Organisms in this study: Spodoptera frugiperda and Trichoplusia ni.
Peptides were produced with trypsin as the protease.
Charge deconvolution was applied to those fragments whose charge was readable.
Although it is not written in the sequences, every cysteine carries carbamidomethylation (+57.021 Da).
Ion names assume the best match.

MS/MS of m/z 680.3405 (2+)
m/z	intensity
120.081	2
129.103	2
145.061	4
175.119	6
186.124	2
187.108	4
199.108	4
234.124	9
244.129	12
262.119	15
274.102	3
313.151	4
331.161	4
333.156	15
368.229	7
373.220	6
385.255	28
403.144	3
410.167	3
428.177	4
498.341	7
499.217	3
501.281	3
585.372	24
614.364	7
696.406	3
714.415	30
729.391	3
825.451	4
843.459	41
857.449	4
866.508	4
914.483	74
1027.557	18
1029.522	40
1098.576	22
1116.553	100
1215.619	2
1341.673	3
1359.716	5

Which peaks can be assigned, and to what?
175.12 y1 +R; 385.26 y3 +PL; 498.34 y4 +L; 585.37 y5 +S; 714.42 y6 +E; 843.46 y7 +E; 1029.52 y9 +DA; 1116.55 y10 +S; 1215.62 y11 +V; 145.06 b2 +SG; 244.13 b3 +V; 331.16 b4 +S; 368.23 y3-NH3; 696.41 y6-H2O; 825.45 y7-H2O; 313.15 b4-H2O; 428.18 b5-H2O; 499.22 b6-H2O; 187.11 int(VS); 274.10 int(SDA); 403.14 int(SDAE)

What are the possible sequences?
1. SGVSDAEESLPLR | 99%

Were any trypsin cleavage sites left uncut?
There are none.

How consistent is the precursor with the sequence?
Computed m/z 680.3412, giving -1.0 ppm error.

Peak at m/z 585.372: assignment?
Ion: y5. m/z: 585.372. Corresponds to the last 5 residues (SLPLR), charge 1+.